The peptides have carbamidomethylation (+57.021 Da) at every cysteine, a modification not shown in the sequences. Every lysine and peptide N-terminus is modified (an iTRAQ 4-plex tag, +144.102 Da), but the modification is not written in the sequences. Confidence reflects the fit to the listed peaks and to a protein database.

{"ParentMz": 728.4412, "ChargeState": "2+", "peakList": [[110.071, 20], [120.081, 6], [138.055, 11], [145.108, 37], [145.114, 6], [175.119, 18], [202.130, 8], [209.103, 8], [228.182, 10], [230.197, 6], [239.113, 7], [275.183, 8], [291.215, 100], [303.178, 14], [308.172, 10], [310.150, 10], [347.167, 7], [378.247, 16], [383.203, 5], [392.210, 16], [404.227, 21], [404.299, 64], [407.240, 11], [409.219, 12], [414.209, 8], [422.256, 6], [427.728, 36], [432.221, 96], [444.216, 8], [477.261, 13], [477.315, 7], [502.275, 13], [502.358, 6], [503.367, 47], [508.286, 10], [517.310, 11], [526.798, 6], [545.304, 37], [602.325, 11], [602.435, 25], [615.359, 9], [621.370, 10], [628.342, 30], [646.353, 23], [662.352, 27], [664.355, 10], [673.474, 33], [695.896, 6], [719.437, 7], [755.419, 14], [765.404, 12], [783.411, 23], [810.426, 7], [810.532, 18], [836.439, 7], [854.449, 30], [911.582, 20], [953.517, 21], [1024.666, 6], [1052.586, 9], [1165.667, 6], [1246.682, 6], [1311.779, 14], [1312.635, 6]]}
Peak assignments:
y1: 291.22
y2: 404.30
y3: 503.37
y4: 602.44
y5: 673.47
y6: 810.53
y7: 911.58
y8: 1024.67
b1: 202.13
b2: 303.18
b3: 432.22
b4: 545.30
b5: 646.35
b6: 783.41
b6^2+: 392.21
b7: 854.45
b7^2+: 427.73
b8: 953.52
b8^2+: 477.26
b9: 1052.59
b9^2+: 526.80
b10: 1165.67
b3-18: 414.21
b5-18: 628.34
b6-18: 765.40
b6-18^2+: 383.20
b7-18: 836.44
a2: 275.18
a3: 404.23
a4: 517.31
a6: 755.42
p-18^2+: 719.44
HA internal: 209.10
TH internal: 239.11
HAV internal: 308.17
THA internal: 310.15
HAVV internal: 407.24
THAV internal: 409.22
imm(H): 110.07
intact tag: 145.11
Likeliest peptide: GTEITHAVVIK, 0.99
Mods: only the fixed ones; Formula: C60[13C]6H114N16[15N]2O18; Bond coverage: 10 of 10; Protein: Eukaryotic translation initiation factor 3 subunit C (Eif3c, Q8R1B4); Precursor neutral mass: 1454.868 Da; Stretches of unproven order: none

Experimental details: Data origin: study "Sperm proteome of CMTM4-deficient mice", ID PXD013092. Sample from Mus musculus. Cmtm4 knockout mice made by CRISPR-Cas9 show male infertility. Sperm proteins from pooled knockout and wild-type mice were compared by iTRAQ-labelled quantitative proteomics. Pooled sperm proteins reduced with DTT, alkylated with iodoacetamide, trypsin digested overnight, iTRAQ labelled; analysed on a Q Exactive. Experimental condition: material: sperm; itraq mix: Cmtm4 knockout and wild type. Cleavage enzyme: trypsin. Analysis was carried out on Q Exactive.